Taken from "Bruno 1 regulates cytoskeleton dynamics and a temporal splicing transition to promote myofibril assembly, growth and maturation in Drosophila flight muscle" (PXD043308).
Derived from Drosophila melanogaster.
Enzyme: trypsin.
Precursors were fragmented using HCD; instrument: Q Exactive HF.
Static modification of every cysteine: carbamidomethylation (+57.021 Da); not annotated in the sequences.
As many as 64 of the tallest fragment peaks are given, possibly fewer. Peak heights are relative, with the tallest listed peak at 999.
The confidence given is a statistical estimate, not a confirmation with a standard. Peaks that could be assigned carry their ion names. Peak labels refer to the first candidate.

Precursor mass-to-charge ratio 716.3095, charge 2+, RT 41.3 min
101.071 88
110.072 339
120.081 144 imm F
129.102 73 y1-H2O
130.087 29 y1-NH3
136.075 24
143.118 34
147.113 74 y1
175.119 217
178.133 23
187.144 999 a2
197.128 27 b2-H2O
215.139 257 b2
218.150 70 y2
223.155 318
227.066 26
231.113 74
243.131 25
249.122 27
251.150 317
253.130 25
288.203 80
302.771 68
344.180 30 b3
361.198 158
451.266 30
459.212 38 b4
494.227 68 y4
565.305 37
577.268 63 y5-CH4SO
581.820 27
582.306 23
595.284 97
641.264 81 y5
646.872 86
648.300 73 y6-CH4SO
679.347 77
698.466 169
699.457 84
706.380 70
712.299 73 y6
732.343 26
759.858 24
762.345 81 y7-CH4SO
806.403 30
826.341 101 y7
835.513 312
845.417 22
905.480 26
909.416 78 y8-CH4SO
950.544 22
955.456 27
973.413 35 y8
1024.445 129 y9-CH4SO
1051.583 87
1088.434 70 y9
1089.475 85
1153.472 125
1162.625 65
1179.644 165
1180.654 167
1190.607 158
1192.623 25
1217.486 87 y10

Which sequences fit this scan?
1. TLEDFNAM(+15.99)M(+15.99)EAK: confident, 99%